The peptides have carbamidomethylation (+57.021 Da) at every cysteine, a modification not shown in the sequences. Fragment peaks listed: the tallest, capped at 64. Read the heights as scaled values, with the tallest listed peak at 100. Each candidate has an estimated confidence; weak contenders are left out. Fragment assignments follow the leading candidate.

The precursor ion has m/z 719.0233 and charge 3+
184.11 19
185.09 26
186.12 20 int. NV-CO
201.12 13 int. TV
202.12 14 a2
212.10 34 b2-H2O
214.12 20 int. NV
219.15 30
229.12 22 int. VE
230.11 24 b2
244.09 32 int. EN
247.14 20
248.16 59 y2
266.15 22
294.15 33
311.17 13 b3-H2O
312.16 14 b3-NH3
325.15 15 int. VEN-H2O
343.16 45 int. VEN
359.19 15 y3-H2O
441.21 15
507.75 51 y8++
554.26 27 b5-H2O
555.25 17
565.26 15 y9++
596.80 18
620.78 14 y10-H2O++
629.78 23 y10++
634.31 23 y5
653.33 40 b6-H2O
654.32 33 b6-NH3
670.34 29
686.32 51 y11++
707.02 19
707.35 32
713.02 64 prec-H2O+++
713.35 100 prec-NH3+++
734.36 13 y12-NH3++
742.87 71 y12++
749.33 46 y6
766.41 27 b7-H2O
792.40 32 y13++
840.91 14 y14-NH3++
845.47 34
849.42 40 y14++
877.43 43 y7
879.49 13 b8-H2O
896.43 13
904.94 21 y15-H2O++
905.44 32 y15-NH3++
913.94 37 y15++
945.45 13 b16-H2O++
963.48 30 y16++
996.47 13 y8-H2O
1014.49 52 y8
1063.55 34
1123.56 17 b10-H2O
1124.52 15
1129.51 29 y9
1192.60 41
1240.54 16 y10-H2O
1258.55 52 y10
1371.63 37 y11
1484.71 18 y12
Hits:
1) QTVENVLIEDHKDQEETK 0.99
Calculated monoisotopic mass: 2154.0441 Da | Precursor error: +1.9 ppm | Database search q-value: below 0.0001 | Neutral mass: 2154.048 Da

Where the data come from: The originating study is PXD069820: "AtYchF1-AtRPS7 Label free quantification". Derived from Arabidopsis thaliana. Sample details: material: whole seedlings; time: 11 days old. Proteins were subjected to digestion with trypsin. Instrument: Orbitrap Fusion Lumos, HCD.